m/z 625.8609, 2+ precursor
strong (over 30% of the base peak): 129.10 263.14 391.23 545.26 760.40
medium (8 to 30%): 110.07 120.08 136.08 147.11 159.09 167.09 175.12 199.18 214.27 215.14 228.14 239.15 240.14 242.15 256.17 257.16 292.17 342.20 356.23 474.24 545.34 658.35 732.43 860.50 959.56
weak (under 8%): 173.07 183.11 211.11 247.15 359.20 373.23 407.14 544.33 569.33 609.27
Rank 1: YKVEIVQKPF
How sure: 0.99
Alternatives: none
Calculated monoisotopic mass: 1249.7071 Da; Mass error: +0.1 ppm; Matched intensity: 33%; Bonds covered: 5 of 9; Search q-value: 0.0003; Protein: Sucrase-isomaltase, intestinal (si, A0AC58HWA7); Position in protein: 178-187; Species: Danio rerio; Neutral mass: 1249.707 Da; Peptide ends: one end was not made by the enzyme; Order not fixed by the main ion series: E4-V6, Q7-K8, P9-F10
Peak assignments: 120.08: F immonium | 136.08: Y immonium | 263.14: y2 | 292.17: b2 | 342.20: int VEI | 356.23: int VQK | 373.23: b3-H2O | 391.23: b3 | 544.33: y9++ | 732.43: b6 | 959.56: y8

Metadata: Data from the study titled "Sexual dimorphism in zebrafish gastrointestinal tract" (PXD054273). Source organism: Danio rerio. Recorded for this sample: material: gastrointestinal tract. Protein cleavage by trypsin. Instrument: Q Exactive HF, HCD.